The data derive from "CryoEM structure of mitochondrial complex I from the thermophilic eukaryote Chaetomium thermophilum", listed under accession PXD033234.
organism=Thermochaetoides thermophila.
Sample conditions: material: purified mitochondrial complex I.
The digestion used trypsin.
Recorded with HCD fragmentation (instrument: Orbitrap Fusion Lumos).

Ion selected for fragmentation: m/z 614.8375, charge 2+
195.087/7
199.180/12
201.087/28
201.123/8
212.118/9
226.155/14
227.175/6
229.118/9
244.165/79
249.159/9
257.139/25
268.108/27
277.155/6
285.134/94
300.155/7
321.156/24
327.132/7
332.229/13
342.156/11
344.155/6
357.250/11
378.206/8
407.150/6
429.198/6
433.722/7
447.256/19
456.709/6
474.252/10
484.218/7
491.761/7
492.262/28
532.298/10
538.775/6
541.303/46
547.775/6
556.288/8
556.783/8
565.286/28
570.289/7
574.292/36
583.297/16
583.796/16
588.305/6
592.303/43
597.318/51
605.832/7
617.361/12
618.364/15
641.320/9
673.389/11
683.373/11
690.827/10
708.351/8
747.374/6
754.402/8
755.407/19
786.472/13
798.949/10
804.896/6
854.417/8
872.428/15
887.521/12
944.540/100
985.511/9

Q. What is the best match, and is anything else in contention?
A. FHGTISTQLPK
Certainty: 99%

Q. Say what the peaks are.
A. y9 = 944.540, b2 = 285.134, y2 = 244.165, y10++ = 541.303, a2 = 257.139, b8 = 872.428, y2-H2O = 226.155, y7 = 786.472, y8 = 887.521, b3 = 342.156, y6 = 673.389, y3 = 357.250, y10-H2O++ = 532.298, b9 = 985.511, internal IS = 201.123, b8-H2O = 854.417, b5 = 556.288, internal HG = 195.087, precursor-H2O++ = 605.832